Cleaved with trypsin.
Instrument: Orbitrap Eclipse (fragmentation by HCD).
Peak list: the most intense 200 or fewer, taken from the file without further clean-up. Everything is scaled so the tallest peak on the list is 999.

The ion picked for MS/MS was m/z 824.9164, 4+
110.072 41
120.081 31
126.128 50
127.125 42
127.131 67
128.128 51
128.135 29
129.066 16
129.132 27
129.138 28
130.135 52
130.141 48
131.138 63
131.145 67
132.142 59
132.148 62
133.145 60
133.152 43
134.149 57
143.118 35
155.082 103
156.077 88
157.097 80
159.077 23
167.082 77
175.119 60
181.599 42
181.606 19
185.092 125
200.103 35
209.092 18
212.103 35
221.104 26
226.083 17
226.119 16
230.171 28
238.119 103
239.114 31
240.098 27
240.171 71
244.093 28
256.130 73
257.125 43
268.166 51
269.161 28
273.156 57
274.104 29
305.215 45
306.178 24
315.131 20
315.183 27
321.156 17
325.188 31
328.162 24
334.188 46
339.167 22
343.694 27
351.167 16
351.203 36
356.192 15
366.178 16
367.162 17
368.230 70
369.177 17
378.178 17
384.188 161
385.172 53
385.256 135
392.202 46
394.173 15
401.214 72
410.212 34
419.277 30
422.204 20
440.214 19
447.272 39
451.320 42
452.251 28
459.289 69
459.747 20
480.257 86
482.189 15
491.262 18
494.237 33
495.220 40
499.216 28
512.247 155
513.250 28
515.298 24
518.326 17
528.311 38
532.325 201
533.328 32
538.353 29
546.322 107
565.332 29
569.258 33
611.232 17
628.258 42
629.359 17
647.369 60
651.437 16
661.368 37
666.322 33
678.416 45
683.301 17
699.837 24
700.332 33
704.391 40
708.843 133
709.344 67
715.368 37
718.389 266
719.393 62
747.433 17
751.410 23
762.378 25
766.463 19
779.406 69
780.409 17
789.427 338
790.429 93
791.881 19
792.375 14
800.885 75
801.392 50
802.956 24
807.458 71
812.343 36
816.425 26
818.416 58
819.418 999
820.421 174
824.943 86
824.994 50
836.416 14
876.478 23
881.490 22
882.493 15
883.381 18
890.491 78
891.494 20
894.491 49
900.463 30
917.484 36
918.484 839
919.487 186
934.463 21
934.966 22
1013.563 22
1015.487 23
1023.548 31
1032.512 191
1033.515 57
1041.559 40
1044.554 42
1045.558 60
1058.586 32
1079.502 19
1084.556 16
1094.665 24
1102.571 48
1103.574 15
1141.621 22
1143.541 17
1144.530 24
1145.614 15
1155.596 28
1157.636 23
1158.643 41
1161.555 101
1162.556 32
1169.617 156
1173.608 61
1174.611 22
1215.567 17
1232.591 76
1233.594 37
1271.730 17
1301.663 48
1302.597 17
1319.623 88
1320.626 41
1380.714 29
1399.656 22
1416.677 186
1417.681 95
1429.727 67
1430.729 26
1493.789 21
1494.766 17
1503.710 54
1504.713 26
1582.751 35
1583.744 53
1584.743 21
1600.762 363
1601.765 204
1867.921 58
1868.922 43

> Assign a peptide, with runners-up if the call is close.
(tmtpro)-PGSTGDVPSAQQPGIPSPSAENEAGEFPLR, very high, 99%

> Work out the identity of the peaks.
819.418 b6
918.484 b7
1600.762 y15
789.427 y7
718.389 y6
1601.765 y15 isotope
532.325 y4
1032.512 y9
919.487 b7 isotope
1416.677 y13
820.421 b6 isotope
384.188 internal-PSAQ
512.247 internal-PSAQQ
385.256 y3
708.843 y13 2+
185.092 internal-PS
546.322 b3
155.082 internal-PG
238.119 internal-PSA-H2O
1161.555 y10
1417.681 y13 isotope
790.429 y7 isotope
1319.623 y12
157.097 internal-PS-CO
890.491 a7
167.082 internal-PS-H2O
1232.591 y11
800.885 y15 2+
256.130 internal-PSA
368.230 y3-NH3
459.289 b2
131.145 reporter
127.131 reporter
709.344 y13 2+ isotope
1429.727 b12
131.138 reporter
132.148 reporter
719.393 y6 isotope
1173.608 b10
133.145 reporter
175.119 y1
647.369 b4
132.142 reporter
1867.921 y18
1033.515 y9 isotope
134.149 reporter
1503.710 y14
385.172 internal-PSAE
1583.744 y15-NH3
130.135 reporter
128.128 reporter
268.166 internal-PGI
126.128 reporter
801.392 y15 2+ isotope
1102.571 b9
130.141 reporter
1301.663 b11
305.215 intact tag
133.152 reporter
257.125 internal-QQ
1868.922 y18 isotope
628.258 internal-PSAENE
127.125 reporter
1320.626 y12 isotope
704.391 b5
528.311 b3-H2O
661.368 y5
1233.594 y11 isotope
200.103 internal-AQ
1582.751 y15-H2O
700.332 y13-NH3 2+
569.258 internal-PSPSAE
533.328 y4 isotope
1162.556 y10 isotope
120.081 imm(F)
274.104 internal-TGD
128.135 reporter
129.138 reporter
1155.596 b10-H2O
244.093 internal-EN
513.250 internal-PSAQQ isotope
452.251 internal-PGIPS
499.216 internal-PSAEN
129.132 reporter
1430.729 b12 isotope
1504.713 y14 isotope
1144.530 y10-NH3
328.162 internal-AQQ
699.837 y13-H2O 2+
515.298 y4-NH3
1015.487 y9-NH3
159.077 internal-TG
1399.656 y13-NH3
1174.611 b10 isotope
934.966 y18 2+ isotope
1584.743 y15-NH3 isotope
934.463 y18 2+
891.494 a7 isotope
315.131 internal-AEN
440.214 internal-PSPSA
791.881 y15-H2O 2+
369.177 internal-GDVP
518.326 a3
226.083 internal-EN-H2O
1143.541 y10-H2O
629.359 b4-H2O
1302.597 y12-NH3
1215.567 y11-NH3
129.066 internal-AG
1084.556 b9-H2O
226.119 internal-QP
1103.574 b9 isotope
1145.614 a10